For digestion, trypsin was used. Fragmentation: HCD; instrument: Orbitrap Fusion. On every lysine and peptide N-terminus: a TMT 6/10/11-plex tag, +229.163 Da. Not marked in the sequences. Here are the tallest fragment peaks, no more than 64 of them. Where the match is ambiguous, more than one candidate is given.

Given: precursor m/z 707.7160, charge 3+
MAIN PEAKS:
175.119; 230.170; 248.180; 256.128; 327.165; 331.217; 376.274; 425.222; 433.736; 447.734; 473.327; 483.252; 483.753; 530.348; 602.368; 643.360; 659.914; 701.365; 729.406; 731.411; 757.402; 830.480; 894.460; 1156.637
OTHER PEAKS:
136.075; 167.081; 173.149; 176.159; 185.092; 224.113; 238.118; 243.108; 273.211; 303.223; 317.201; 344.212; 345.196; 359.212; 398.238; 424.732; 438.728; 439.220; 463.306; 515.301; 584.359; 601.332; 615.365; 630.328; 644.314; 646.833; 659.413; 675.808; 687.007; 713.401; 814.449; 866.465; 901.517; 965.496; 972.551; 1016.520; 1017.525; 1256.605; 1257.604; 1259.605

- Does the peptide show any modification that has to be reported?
  No, there is none to report.

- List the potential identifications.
  TPSQNHAPSAAVEEPK [0.99]

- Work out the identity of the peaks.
  internal-PS-H2O at 167.081 | internal-PS at 185.092 | tag ion at 230.170 | internal-APS-H2O at 238.118 | internal-QN at 243.108 | internal-APS at 256.128 | a1+ at 303.223 | internal-APSA at 327.165 | b1+ at 331.217 | y1+ at 376.274 | b6-H2O++ at 438.728 | b6-NH3++ at 439.220 | b6++ at 447.734 | y2+ at 473.327 | b7++ at 483.252 | b7++ isotope at 483.753 | b3+ at 515.301 | y3-H2O+ at 584.359 | y3+ at 602.368 | a4+ at 615.365 | b4+ at 643.360 | y4-H2O+ at 713.401 | a5+ at 729.406 | y4+ at 731.411 | b5+ at 757.402 | y5+ at 830.480 | a6+ at 866.465 | b6+ at 894.460 | y6+ at 901.517 | b7+ at 965.496 | y7+ at 972.551 | y9+ at 1156.637

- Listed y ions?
  y1, y2, y3, y4, y5, y6, y7 and y9.

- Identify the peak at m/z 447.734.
  At m/z 447.734: b6++, corresponding to the first 6 residues (TPSQNH), charge 2+.

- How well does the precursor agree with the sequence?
  Using the theoretical m/z of 707.7162, one obtains an error of -0.3 ppm.